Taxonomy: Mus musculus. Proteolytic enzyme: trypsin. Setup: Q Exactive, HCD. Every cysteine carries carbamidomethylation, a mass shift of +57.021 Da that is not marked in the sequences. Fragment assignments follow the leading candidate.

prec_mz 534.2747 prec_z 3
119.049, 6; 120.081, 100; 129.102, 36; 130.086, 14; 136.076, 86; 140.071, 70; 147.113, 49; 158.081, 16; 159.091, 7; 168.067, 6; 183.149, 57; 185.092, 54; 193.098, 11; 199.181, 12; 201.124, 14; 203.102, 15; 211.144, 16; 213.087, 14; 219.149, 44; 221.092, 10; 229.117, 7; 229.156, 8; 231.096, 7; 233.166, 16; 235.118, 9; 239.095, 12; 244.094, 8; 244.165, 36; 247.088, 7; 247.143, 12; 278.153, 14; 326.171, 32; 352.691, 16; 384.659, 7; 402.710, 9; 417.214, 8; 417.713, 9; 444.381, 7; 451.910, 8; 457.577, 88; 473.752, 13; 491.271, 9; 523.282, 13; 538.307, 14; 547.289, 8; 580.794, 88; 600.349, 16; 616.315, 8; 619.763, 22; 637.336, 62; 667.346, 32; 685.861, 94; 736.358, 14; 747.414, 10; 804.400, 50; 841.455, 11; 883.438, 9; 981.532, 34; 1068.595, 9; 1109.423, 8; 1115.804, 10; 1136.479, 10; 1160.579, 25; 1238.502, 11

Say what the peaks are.
y1 (147.113), y2 (278.153), y4 (538.307), y5 (667.346), y6 (804.400), y6^2+ (402.710), y8^2+ (523.282), y9 (1160.579), y9^2+ (580.794), y10^2+ (637.336), y11^2+ (685.861), y11^3+ (457.577), b2 (231.096), y1-18 (129.102), y1-17 (130.086), b2-18 (213.087), a2 (203.102), int(PLD) (326.171), F immonium (120.081)

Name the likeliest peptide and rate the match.
ETPLDLQHELFMK
Estimated confidence: 0.99